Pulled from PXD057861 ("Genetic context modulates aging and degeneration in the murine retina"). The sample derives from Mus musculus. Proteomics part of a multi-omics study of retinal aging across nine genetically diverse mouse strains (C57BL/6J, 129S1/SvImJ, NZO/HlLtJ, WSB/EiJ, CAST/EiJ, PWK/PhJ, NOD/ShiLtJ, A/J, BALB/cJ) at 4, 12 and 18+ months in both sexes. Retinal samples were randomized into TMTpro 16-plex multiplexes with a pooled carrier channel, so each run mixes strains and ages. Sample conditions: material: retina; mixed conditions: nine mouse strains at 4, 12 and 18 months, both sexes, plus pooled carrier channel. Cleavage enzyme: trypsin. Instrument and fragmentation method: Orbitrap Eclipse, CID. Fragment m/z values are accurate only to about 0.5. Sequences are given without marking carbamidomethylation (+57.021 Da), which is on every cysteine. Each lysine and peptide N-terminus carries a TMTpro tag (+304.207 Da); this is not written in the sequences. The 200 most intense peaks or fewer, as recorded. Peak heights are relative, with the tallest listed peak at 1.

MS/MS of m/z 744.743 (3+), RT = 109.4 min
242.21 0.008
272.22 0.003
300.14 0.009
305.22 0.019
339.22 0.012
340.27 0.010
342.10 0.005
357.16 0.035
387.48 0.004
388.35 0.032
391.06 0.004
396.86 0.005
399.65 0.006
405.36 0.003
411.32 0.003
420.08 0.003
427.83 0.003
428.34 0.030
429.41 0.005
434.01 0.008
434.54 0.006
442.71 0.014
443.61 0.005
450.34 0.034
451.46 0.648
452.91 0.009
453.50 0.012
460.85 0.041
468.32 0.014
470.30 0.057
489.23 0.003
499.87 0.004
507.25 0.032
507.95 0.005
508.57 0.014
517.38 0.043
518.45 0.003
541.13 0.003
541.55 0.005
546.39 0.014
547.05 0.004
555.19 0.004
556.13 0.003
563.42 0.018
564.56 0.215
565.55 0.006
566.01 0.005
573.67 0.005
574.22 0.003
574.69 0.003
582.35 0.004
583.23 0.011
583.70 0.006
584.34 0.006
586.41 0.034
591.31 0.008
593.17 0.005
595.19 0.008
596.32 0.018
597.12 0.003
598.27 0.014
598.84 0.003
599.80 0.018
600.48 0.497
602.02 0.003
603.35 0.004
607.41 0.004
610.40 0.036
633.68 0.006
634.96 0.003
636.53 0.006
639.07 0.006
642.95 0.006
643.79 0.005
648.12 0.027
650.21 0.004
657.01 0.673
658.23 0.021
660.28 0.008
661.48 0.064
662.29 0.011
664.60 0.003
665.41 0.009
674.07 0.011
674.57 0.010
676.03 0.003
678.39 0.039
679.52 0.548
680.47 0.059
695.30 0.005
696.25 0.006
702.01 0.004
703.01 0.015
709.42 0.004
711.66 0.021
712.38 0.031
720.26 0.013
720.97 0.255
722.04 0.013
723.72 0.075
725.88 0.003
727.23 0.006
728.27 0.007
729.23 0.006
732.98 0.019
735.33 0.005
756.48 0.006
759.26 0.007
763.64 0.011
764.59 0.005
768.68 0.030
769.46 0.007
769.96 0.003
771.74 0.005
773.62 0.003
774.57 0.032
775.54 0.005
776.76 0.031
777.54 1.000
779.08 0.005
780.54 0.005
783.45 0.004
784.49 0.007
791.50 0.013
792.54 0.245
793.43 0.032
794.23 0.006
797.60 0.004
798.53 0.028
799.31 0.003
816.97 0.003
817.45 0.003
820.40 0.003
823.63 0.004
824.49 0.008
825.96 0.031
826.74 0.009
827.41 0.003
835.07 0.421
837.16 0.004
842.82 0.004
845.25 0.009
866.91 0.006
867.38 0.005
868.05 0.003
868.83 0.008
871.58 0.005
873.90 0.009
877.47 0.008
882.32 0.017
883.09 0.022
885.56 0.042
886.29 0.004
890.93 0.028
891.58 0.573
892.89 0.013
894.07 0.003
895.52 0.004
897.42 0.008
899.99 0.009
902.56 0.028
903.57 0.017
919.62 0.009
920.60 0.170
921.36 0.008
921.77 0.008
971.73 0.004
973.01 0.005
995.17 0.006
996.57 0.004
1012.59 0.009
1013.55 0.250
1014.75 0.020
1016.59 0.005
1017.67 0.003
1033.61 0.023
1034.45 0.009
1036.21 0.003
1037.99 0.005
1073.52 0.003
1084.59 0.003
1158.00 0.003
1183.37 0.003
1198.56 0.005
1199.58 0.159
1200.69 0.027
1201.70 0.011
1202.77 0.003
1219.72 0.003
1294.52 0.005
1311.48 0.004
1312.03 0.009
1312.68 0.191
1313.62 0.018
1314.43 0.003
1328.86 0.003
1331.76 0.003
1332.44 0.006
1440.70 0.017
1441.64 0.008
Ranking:
1. YQDSSQWLQIDLK (confidence 99%)
Formula: C89[13C]14H160N20[15N]4O30; Share of listed intensity explained: 81%; Bond coverage: 9 of 12; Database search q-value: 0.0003; Protein match: Retinoschisin (Rs1, Q9Z1L4); Organism: Mus musculus; Observed mass: 2231.207 Da; Residues the ladder does not order: Y1-S4
Marked peaks: 451.46 = y1 | 564.56 = y2 | 679.52 = y3 | 792.54 = y4 | 920.60 = y5 | 460.85 = y5^2 | 1033.61 = y6 | 517.38 = y6^2 | 610.40 = y7^2 | 798.53 = b4 | 885.56 = b5 | 1013.55 = b6 | 507.25 = b6^2 | 1199.58 = b7 | 600.48 = b7^2 | 1312.68 = b8 | 657.01 = b8^2 | 720.97 = b9^2 | 777.54 = b10^2 | 835.07 = b11^2 | 891.58 = b12^2 | 661.48 = y3-H2O | 774.57 = y4-H2O | 902.56 = y5-H2O | 768.68 = b10-H2O^2 | 825.96 = b11-H2O^2 | 565.55 = y2 isotope | 662.29 = y3-H2O isotope | 680.47 = y3 isotope | 775.54 = y4-H2O isotope | 793.43 = y4 isotope | 903.57 = y5-H2O isotope | 1034.45 = y6 isotope | 1200.69 = b7 isotope | 1313.62 = b8 isotope